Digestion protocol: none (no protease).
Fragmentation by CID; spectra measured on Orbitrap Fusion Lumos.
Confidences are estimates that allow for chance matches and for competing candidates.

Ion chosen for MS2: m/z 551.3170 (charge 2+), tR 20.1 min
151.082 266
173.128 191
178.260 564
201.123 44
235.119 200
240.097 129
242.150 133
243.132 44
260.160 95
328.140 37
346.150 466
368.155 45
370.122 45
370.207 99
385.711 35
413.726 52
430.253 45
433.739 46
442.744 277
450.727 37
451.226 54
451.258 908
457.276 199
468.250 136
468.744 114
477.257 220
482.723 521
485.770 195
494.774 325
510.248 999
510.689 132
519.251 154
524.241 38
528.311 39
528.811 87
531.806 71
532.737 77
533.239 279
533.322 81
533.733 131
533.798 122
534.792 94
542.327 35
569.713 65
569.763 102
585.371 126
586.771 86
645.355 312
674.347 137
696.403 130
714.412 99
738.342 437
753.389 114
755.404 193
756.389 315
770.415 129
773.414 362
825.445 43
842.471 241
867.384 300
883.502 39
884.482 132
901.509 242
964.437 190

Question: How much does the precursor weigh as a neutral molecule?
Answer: 1100.619 Da = 2 × (m/z − 1.00728).

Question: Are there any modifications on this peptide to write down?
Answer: No, nothing to report.

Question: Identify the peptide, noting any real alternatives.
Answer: SLKQKEQQL, 0.99

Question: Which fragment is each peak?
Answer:
| m/z | ion |
|---|---|
| 260.160 | y_2 |
| 645.355 | y_5 |
| 773.414 | y_6 |
| 901.509 | y_7 |
| 451.258 | y_7^2+ |
| 201.123 | b_2 |
| 457.276 | b_4 |
| 585.371 | b_5 |
| 714.412 | b_6 |
| 842.471 | b_7 |
| 485.770 | b_8^2+ |
| 242.150 | y_2-H2O |
| 243.132 | y_2-NH3 |
| 370.207 | y_3-H2O |
| 755.404 | y_6-H2O |
| 756.389 | y_6-NH3 |
| 883.502 | y_7-H2O |
| 884.482 | y_7-NH3 |
| 442.744 | y_7-NH3^2+ |
| 696.403 | b_6-H2O |
| 825.445 | b_7-NH3 |
| 477.257 | b_8-NH3^2+ |
| 173.128 | a_2 |